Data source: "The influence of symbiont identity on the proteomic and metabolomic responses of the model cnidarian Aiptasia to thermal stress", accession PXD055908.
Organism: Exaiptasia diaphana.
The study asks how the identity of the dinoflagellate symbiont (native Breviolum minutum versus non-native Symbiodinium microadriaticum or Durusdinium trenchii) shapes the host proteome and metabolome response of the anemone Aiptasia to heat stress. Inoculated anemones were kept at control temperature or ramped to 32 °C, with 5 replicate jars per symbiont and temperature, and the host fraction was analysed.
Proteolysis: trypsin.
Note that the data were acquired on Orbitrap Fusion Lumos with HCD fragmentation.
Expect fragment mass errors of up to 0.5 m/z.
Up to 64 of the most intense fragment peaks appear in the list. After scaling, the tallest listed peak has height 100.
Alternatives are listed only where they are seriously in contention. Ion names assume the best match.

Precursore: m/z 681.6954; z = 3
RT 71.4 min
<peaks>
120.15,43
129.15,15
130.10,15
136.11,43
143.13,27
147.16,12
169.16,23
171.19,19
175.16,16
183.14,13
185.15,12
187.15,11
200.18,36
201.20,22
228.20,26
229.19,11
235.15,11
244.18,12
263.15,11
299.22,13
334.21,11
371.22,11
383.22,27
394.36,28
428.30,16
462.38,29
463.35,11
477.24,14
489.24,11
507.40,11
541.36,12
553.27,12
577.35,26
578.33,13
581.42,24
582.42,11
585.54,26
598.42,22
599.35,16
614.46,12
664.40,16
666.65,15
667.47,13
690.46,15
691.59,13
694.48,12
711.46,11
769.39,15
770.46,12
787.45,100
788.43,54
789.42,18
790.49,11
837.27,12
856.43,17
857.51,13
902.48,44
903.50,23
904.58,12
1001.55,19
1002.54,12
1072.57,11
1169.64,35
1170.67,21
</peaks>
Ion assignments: y1 +R (175.16), y4 +SIS (462.38), y5 +D (577.35), y6 +L (690.46), y7 +P (787.45), y7^2+ (394.36), y8 +D (902.48), y9 +V (1001.55), y10 +A (1072.57), y11 +P (1169.64), y11^2+ (585.54), b2 +[Carbamidomethyl]-GI (228.20), b3 +A (299.22), b4 +E (428.30), b5 +L (541.36), b6 +G (598.42), b7 +I (711.46), y2-H2O (244.18), a2 (200.18), Imm-Y (136.11), y4 13C (463.35), y5 13C (578.33), y7 13C (788.43), y8 13C (903.50), y9 13C (1002.54), y11 13C (1170.67)
Proposed sequence: [Carbamidomethyl]-GIAELGIYPAVDPLDSISR
Probability: 0.70
Observed mass: 2042.064 Da